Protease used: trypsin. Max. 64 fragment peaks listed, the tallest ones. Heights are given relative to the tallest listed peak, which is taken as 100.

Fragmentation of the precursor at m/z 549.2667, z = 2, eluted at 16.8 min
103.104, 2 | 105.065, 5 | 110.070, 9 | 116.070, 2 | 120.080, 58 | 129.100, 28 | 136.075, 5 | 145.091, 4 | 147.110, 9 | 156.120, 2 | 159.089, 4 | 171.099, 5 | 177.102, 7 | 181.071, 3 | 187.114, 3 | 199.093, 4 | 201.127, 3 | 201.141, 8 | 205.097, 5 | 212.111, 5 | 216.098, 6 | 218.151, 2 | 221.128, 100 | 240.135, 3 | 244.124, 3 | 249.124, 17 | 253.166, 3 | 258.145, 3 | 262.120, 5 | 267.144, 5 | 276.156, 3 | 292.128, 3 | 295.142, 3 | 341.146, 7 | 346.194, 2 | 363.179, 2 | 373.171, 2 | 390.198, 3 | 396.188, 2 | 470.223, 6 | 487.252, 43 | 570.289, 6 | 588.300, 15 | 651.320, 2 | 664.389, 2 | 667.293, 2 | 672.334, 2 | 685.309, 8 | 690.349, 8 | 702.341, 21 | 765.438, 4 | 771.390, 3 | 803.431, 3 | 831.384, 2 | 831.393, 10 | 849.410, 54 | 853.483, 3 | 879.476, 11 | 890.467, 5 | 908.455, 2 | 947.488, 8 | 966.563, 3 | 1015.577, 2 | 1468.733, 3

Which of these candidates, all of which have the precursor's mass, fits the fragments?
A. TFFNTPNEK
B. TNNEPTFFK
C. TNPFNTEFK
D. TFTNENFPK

A, that is, TFFNTPNEK. Counting the matched b and y ions gives 9 for A, 2 for B, 2 for C and 3 for D.

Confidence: almost certain
Annotated peaks:
120.080 → F immonium
147.110 → y(1)+
216.098 → internal NT
221.128 → a(2)+
249.124 → b(2)+
258.145 → y(2)-H2O+
262.120 → internal FN
276.156 → y(2)+
295.142 → internal FF
341.146 → internal PNE
373.171 → y(3)-NH3+
390.198 → y(3)+
396.188 → b(3)+
470.223 → y(4)-NH3+
487.252 → y(4)+
570.289 → y(5)-H2O+
588.300 → y(5)+
685.309 → y(6)-NH3+
702.341 → y(6)+
831.393 → y(7)-H2O+
849.410 → y(7)+